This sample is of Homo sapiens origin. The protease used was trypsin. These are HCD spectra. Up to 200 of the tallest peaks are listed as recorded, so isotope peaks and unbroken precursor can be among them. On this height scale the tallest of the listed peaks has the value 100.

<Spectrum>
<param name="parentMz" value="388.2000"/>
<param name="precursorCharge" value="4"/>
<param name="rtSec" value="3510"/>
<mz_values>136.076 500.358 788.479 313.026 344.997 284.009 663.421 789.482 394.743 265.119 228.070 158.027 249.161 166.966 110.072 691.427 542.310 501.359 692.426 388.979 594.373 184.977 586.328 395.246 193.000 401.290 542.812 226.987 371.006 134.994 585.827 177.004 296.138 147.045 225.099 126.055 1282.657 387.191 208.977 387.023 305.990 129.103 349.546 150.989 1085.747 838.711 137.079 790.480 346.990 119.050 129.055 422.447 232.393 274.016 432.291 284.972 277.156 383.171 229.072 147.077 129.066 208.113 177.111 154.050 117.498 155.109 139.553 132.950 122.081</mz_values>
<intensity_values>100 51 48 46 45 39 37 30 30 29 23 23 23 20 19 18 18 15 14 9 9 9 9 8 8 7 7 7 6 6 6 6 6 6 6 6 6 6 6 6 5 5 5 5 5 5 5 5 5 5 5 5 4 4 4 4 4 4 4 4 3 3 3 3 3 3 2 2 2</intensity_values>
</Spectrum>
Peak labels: y4(2+) at 249.161 | y5 +P at 594.373 | y6 +P at 691.427 | y7 +P at 788.479 | y7(2+) at 394.743 | y10(2+) +ASH at 542.310 | y11(2+) +S at 585.827 | y1-H2O at 129.103 | a2 at 265.119 | int(ASH) at 296.138 | int(SASH) at 383.171 | imm H at 110.072 | imm Y at 136.076 | imm Y iso1 at 137.079 | y7(2+) iso1 at 395.246 | y10(2+) iso1 at 542.812 | y11(2+) iso1 at 586.328 | y6 iso1 at 692.426 | y7 iso1 at 789.482 | y7 iso2 at 790.480
ID: YESSASHPPPRPPK, 90%
Modifications: none
Theoretical neutral mass: 1548.7685 Da
Precursor mass error: +1.5 ppm
Intensity explained: 44%
Organism: Homo sapiens
Neutral mass: 1548.771 Da